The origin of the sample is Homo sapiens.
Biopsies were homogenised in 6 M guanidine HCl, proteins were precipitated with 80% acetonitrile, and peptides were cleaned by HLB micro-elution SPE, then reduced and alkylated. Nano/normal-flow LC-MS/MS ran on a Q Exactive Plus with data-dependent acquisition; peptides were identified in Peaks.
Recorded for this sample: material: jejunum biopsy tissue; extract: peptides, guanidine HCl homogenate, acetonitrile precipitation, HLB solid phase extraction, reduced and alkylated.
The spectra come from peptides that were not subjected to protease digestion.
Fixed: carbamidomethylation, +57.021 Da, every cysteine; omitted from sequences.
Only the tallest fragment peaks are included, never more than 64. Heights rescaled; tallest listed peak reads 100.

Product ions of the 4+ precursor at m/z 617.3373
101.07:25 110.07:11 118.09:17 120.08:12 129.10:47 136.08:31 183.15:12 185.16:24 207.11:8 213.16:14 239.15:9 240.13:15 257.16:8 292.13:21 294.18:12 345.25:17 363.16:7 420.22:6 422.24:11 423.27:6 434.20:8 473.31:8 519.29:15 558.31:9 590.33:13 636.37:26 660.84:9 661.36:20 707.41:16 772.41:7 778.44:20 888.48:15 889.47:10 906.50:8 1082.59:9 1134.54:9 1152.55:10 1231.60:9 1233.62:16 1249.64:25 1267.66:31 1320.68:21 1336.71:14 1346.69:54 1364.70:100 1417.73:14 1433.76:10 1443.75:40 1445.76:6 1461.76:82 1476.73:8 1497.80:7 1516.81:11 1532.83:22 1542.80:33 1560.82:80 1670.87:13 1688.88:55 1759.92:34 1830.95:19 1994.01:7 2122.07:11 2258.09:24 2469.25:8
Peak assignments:
y(1) 118.09
y(3) 345.25
y(4) 473.31
y(5) 636.37
y(6) 707.41
y(7) 778.44
y(8) 906.50
b(2) 213.16
b(5) 558.31
b(11) 1267.66
b(12) 1364.70
b(13) 1461.76
b(14) 1560.82
b(15) 1688.88
b(16) 1759.92
b(17) 1830.95
b(18) 1994.01
b(19) 2122.07
y(8)-NH3 889.47
b(11)-H2O 1249.64
b(12)-H2O 1346.69
b(13)-H2O 1443.75
b(14)-H2O 1542.80
b(14)-NH3++ 772.41
b(15)-H2O 1670.87
a(2) 185.16
a(12) 1336.71
a(13) 1433.76
a(14) 1532.83
int QK 257.16
int YQ 292.13
int PPV 294.18
int AYQ 363.16
int YQK 420.22
int PPVQ 422.24
int QAAY 434.20
int YQKV 519.29
Q immonium 101.07
H immonium 110.07
F immonium 120.08
Y immonium 136.08
Candidates, best first: {"VLAHHFGKEFTPPVQAAYQKVV": "very high"}
Molecular formula: C117H176N30O29; Calculated monoisotopic mass: 2465.3219 Da; Bond coverage: 12 of 21; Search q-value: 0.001; Source protein: Hemoglobin subunit beta (HBB, P68871); Neutral mass: 2465.320 Da; Residues whose order the peaks leave open: V1-L2, A3-H5, F6-T11, K20-V21